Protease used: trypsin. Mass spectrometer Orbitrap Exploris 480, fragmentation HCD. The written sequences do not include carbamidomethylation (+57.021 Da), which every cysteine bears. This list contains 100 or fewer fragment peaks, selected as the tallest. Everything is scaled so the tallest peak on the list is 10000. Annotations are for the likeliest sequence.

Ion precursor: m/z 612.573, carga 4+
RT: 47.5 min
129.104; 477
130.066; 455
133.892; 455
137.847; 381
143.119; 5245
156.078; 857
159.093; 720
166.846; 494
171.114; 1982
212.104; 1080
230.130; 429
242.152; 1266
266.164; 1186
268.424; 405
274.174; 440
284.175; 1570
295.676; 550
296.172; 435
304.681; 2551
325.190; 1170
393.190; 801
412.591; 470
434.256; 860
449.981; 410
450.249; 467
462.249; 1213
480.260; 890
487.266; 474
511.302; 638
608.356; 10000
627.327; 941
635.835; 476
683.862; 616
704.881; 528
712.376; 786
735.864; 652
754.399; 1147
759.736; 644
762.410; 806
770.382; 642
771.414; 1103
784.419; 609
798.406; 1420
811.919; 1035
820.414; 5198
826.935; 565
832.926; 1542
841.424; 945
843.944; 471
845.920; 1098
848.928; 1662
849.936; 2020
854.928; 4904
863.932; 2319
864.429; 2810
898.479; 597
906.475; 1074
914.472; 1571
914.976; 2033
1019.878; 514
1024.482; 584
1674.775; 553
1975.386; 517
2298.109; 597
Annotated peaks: no ion series assigned
Shortlist: unassigned